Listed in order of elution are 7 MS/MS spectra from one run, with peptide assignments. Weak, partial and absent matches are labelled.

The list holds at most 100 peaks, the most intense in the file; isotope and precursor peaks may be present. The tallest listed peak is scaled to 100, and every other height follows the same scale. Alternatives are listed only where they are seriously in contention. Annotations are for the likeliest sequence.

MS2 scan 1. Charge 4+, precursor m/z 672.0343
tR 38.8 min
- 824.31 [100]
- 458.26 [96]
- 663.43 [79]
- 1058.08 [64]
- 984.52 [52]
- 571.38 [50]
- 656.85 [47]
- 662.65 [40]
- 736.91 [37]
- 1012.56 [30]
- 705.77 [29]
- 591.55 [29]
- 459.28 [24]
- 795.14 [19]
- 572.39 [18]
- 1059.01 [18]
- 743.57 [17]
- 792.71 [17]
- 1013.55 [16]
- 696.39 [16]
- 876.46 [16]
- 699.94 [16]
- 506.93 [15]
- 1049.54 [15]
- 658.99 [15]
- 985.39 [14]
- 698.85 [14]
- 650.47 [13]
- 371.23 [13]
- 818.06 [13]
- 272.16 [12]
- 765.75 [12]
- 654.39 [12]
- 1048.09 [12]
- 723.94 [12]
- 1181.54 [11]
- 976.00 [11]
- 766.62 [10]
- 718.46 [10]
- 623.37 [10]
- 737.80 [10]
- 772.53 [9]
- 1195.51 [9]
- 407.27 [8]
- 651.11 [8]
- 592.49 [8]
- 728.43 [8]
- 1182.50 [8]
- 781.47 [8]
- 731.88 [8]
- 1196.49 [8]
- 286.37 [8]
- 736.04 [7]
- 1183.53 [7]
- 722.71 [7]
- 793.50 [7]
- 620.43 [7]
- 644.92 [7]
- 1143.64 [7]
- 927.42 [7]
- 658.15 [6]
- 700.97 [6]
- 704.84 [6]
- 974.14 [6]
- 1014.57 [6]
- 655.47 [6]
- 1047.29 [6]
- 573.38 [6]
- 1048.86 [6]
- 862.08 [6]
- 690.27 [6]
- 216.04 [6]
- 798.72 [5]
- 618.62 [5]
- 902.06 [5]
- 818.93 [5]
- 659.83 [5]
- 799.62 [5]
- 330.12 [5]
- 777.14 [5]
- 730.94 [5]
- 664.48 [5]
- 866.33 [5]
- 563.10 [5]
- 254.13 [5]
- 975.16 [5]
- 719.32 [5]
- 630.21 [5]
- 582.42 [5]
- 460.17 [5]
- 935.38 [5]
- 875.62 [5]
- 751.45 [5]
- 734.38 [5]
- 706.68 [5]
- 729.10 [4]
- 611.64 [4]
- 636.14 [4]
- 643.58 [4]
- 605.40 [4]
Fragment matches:
  272.16 y2
  371.23 y3
  458.26 y4
  571.38 y5
  718.46 y6
  723.94 y13++
  781.47 y14++
  656.85 y17+++
  795.14 y21+++
  824.31 y22+++
  216.04 b2
  663.43 b12++
  1058.08 b19++
  254.13 y2-H2O
  984.52 b18++ or y17++
  459.28 y4 iso1
  572.39 y5 iso1
  719.32 y6 iso1
Hits:
1. TNSGDQDDKYDSTSDDSNFLSVPR and a sodium ion in place of a proton (+21.982 Da), position not fixed by the fragments (0.90)

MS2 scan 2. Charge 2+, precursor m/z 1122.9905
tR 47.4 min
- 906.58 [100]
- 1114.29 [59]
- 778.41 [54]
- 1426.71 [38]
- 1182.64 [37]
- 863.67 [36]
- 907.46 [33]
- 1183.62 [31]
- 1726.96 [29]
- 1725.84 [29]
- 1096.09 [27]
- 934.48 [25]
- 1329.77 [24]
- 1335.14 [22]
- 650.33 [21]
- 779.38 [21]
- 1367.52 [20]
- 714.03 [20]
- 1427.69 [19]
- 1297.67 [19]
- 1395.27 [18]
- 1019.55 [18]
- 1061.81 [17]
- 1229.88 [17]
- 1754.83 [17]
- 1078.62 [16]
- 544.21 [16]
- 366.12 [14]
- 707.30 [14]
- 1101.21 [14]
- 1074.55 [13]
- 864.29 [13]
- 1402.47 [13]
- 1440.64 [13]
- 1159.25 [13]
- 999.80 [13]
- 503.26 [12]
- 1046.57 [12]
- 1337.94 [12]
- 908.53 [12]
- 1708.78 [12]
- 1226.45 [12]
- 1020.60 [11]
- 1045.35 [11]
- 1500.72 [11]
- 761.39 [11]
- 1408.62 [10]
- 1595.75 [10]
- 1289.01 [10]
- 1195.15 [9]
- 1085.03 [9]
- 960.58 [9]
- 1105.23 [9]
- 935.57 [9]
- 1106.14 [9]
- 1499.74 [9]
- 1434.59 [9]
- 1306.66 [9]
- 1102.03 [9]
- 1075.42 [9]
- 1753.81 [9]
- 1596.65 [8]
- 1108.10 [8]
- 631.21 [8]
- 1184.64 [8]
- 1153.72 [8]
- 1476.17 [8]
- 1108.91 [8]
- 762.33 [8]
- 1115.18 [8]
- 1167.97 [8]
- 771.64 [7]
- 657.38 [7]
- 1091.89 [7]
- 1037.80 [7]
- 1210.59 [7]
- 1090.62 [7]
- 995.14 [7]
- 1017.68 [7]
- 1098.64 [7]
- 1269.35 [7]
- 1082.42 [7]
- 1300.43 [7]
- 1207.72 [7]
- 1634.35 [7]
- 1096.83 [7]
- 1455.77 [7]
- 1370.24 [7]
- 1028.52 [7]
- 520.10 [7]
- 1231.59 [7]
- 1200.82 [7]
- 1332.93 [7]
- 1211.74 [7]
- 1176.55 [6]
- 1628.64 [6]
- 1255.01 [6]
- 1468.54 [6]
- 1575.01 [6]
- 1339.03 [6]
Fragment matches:
  503.26 y4
  650.33 y5
  778.41 y6
  906.58 y7
  1019.55 y8
  1182.64 y9
  1297.67 y10
  1426.71 y11
  714.03 y11++
  1628.64 y13
  1725.84 y14
  863.67 y14++
  520.10 b4
  1226.45 b10
  1595.75 b13
  761.39 y6-NH3
  1708.78 y14-NH3
  1045.35 b9-H2O
  1114.29 precursor-H2O++
  779.38 y6 iso1
  907.46 y7 iso1
  1020.60 y8 iso1
  1183.62 y9 iso1
  1427.69 y11 iso1
  1596.65 b13 iso1
  1726.96 y14 iso1
Hits:
1. [+27.9949]-C[+71.0371]TESPSDEDYIKQFQEAR (0.35)
2. anything else (0.65)

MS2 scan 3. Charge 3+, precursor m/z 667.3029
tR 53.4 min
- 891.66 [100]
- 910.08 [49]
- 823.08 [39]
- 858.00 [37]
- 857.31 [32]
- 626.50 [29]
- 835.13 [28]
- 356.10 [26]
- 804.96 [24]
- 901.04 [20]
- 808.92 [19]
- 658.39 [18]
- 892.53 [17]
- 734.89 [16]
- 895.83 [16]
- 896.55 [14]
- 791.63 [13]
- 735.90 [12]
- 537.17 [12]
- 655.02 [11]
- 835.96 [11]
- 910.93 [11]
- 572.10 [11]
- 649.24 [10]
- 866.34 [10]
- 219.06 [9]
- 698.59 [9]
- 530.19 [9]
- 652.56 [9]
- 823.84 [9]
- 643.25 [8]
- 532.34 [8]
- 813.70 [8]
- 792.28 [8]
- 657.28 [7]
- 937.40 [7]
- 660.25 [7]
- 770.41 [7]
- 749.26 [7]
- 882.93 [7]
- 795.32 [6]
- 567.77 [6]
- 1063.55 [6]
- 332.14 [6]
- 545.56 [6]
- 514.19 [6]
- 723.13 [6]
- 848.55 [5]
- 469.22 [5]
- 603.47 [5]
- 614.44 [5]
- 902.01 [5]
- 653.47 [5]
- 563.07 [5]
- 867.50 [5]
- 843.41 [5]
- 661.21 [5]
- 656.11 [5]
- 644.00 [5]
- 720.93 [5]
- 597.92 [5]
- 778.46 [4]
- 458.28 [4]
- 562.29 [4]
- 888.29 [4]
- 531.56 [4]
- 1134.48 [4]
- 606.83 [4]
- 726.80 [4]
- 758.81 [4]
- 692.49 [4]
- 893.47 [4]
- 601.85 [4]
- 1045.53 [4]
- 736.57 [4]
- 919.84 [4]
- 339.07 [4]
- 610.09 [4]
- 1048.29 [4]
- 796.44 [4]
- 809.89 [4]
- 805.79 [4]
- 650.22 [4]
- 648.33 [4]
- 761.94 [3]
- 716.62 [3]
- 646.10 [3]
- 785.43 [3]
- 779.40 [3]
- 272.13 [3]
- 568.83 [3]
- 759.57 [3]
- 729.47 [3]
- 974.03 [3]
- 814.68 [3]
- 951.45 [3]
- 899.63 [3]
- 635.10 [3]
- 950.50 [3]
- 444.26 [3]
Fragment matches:
  356.10 y2
  530.19 y3
  795.32 y5
  866.34 y6
  937.40 y7
  734.89 y12++
  791.63 y13++
  835.13 y14++
  891.66 y15++
  219.06 b2
  332.14 b3
  950.50 b9
  1063.55 b10
  823.08 b15++
  910.08 b16++
  649.24 y4-H2O
  643.25 b6-H2O
  658.39 b13-H2O++
  901.04 b16-H2O++
  532.34 b5 or b10++
  650.22 y4-H2O iso1
  796.44 y5 iso1
  867.50 y6 iso1
Hits:
1. SMLSLESTTLAAQHC[+71.0371]C[+71.0371]Y (0.90)

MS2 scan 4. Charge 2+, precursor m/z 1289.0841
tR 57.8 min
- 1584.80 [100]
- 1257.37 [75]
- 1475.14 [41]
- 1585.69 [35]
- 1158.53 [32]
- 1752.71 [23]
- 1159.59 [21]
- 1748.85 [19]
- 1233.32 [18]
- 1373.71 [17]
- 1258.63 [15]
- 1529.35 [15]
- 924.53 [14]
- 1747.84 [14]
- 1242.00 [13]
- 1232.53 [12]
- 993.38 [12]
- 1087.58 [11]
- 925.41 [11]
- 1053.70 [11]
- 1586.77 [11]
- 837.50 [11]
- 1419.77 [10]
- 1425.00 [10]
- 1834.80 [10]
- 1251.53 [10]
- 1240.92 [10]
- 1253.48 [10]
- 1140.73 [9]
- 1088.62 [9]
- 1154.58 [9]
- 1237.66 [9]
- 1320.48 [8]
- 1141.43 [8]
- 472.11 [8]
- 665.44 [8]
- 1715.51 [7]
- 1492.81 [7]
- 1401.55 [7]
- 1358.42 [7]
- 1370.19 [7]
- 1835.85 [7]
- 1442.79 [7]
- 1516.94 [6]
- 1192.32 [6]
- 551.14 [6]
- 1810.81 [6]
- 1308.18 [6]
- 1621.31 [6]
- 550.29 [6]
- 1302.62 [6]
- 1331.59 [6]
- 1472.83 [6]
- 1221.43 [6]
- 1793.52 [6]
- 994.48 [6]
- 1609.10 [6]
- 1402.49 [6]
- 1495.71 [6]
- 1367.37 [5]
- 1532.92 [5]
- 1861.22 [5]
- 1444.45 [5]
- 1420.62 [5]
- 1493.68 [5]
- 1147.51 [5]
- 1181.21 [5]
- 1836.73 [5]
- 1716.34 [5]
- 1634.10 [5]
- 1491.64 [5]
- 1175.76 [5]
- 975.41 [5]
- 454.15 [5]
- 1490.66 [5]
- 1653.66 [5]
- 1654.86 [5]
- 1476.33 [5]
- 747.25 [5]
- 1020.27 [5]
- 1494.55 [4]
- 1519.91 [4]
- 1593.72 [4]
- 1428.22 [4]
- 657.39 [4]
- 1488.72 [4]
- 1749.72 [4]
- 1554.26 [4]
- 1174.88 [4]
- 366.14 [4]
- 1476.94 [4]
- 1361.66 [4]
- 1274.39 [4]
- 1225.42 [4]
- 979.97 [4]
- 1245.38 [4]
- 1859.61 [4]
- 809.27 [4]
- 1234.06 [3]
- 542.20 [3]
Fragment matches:
  550.29 y4
  665.44 y5
  837.50 y7
  924.53 y8
  1087.58 y9
  1158.53 y10
  1257.37 y11
  1584.80 y14
  1747.84 y15
  1834.80 y16
  1053.70 y18++
  1140.73 y19++
  1232.53 y21++
  472.11 b4
  993.38 b8
  1320.48 b11
  1419.77 b12
  1490.66 b13
  1653.66 b14
  454.15 b4-H2O
  975.41 b8-H2O
  1302.62 b11-H2O
  1401.55 b12-H2O
  1472.83 b13-H2O
  994.48 b8 iso1
  1088.62 y9 iso1
  1159.59 y10 iso1
  1402.49 b12-H2O iso1
  1420.62 b12 iso1
  1491.64 b13 iso1
  1585.69 y14 iso1
  1654.86 b14 iso1
  1835.85 y16 iso1
Hits:
1. LPSC[+71.0371]PC[+71.0371]SYPTEVAYSTADIFDR (0.90)

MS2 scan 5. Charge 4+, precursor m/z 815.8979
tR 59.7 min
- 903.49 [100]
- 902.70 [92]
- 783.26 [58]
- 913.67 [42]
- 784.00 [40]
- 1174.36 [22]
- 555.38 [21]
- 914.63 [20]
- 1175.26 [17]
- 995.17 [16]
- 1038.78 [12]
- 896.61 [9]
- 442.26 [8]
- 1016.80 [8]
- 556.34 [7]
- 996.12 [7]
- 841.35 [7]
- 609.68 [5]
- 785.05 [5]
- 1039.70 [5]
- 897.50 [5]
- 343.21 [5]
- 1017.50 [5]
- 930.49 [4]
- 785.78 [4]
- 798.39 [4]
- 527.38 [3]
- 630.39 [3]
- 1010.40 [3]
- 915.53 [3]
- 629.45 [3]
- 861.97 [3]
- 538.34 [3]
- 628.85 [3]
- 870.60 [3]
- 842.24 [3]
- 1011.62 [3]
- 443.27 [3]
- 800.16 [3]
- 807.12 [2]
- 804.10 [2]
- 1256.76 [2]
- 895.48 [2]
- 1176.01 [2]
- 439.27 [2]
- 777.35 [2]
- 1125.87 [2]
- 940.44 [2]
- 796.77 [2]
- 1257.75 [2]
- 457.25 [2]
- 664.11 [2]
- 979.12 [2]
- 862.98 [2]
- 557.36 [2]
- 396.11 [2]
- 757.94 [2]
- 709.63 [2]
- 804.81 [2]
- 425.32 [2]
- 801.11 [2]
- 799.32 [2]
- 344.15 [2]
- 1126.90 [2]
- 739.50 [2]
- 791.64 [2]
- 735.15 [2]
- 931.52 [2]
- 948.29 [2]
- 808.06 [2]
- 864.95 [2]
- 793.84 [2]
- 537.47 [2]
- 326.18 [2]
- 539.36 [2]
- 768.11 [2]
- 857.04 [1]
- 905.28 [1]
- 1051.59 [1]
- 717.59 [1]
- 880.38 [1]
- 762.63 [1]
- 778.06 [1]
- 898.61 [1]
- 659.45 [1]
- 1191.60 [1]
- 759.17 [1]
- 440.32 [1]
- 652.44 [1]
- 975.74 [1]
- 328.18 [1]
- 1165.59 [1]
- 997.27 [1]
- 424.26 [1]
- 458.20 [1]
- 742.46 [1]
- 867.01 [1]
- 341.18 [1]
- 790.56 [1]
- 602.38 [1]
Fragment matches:
  913.67 y16++
  995.17 y17++
  1038.78 y18++
  1125.87 y19++
  1174.36 y20++
  783.26 y20+++
  902.70 y23+++
  442.26 b4
  555.38 b5
  1010.40 b9
  538.34 b5-NH3
  895.48 b8-H2O
  896.61 b8-NH3 or y23-H2O+++
  443.27 b4 iso1
  556.34 b5 iso1
Hits:
1. VINDLPSC[+71.0371]PC[+71.0371]SYPTEVAYSTADIFDRIK picked at isotope +1 (0.85)
2. anything else (0.15)

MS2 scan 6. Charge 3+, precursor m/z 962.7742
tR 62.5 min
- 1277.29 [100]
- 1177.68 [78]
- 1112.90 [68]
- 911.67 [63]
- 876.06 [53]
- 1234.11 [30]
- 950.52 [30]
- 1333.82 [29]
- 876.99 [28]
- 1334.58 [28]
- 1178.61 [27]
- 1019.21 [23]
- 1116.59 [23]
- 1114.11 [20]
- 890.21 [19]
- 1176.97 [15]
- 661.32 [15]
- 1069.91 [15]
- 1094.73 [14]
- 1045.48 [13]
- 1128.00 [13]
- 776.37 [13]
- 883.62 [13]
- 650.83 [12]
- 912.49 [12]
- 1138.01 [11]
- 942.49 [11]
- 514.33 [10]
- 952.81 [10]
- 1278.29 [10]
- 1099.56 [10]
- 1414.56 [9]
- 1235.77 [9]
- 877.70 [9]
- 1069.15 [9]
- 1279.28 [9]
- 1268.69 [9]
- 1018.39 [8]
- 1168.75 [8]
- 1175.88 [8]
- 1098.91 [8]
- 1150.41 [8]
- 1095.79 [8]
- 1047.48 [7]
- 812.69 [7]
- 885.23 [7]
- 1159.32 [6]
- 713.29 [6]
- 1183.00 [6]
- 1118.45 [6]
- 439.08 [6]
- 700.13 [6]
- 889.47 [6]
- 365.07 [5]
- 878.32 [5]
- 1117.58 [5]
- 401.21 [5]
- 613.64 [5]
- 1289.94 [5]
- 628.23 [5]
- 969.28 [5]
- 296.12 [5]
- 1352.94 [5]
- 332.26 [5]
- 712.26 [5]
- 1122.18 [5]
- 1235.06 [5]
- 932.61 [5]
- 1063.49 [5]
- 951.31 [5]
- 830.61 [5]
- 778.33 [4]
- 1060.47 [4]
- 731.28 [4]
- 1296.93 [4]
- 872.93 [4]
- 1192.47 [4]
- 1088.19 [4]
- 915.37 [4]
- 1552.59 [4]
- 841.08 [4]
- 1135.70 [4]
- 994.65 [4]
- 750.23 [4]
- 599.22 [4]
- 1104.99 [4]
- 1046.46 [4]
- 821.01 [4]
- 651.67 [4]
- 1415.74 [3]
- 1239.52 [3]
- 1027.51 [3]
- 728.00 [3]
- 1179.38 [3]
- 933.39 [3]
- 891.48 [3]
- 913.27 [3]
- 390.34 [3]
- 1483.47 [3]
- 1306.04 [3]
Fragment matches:
  1047.48 y9
  969.28 y17++
  1069.91 y19++
  890.21 y24+++
  332.26 b3
  661.32 b6
  950.52 b9
  1333.82 b13
  401.21 b4-H2O
  514.33 b5-H2O
  1045.48 b10-H2O
  1116.59 b11-H2O
  911.67 b17-H2O++
  1177.68 a12 or y21++
  1046.46 b10-H2O iso1
  1117.58 b11-H2O iso1
Hits:
1. SMLSLESTTLAAQHCCYGDNMQLITR (0.90)

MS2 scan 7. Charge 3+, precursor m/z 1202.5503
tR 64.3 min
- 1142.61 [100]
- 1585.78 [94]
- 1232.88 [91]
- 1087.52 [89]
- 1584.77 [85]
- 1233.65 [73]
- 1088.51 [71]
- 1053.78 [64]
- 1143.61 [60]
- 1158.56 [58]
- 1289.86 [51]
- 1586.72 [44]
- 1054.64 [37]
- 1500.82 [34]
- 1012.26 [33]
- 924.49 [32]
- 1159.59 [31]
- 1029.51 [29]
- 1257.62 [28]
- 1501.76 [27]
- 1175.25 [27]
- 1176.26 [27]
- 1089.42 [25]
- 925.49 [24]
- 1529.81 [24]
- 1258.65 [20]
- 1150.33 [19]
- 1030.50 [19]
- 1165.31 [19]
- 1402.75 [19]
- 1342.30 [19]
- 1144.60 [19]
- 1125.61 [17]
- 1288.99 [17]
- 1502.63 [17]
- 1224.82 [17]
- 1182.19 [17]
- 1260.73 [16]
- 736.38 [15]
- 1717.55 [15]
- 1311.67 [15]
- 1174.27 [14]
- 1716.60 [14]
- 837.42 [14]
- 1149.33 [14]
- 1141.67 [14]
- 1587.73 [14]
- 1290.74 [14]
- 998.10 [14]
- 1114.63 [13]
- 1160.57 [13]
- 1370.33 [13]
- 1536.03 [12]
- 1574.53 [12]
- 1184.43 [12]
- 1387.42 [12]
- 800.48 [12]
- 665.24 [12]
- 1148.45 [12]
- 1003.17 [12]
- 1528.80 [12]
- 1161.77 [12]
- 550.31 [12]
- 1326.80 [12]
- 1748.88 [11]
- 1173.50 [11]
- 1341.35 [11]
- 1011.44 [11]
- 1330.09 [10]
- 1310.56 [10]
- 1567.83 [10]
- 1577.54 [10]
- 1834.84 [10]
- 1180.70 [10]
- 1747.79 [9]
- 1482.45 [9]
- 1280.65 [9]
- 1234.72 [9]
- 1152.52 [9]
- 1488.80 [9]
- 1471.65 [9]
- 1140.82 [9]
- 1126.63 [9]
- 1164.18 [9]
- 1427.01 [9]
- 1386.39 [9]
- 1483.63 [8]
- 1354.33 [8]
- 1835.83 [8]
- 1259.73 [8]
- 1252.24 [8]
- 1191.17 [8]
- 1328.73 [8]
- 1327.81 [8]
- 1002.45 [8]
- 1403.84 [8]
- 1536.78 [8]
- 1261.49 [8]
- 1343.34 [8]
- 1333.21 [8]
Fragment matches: no assignments
Hits: no reliable match

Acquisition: Sample source (organism): Mus musculus. Purity check of recombinant His-tagged mouse ISM1 (isthmin 1) protein by LC-MS, counting spectra and unique peptides. A single run of the purified protein. Recombinant His-tagged mouse ISM1 protein, purified; LC-MS on an Agilent 6220 time-of-flight instrument. Experimental condition: material: purified recombinant protein (ISM1-His); genotype: recombinant His-tagged Ism1; method: LC-MS, 6220 time-of-flight. Enzymatic digestion was performed using trypsin. For these spectra the fragmentation method was CID. Low-resolution MS/MS; allow 0.5 m/z on fragment masses.